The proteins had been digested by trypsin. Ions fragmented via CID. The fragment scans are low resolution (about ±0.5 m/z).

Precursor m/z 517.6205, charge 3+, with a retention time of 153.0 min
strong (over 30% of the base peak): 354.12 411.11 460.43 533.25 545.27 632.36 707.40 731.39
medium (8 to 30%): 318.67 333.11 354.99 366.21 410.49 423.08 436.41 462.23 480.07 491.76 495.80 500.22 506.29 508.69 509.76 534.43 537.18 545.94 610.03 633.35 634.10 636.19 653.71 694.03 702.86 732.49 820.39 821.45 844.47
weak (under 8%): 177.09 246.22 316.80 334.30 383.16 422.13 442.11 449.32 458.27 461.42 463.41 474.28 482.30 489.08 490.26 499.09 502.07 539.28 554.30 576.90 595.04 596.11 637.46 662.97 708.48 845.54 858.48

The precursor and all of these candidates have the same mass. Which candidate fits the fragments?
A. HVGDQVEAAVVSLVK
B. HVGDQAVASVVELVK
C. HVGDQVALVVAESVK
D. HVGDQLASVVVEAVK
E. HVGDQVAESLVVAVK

C, i.e. HVGDQVALVVAESVK.

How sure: 0.99
Fragment annotation: b9++ at 460.43; y6 at 632.36; b8++ at 411.11; b11++ at 545.27; y5 at 533.25; b7++ at 354.12; y7 at 731.39; y14++ or b7 at 707.40; y4 at 462.23; b8 at 820.39; b12++ at 610.03; y8 at 844.47; y6 iso1 at 633.35; b14++ at 702.86; b14-H2O++ at 694.03; y8++ at 423.08; b6 at 636.19; y7 iso1 at 732.49; b5 at 537.18; y7++ at 366.21; b10++ at 509.76; y3 at 333.11; y5 iso1 at 534.43; b8 iso1 at 821.45; b6++ at 318.67; y4 iso1 at 463.41; y2 at 246.22; y6++ at 316.80; y8 iso1 at 845.54; y9++ at 458.27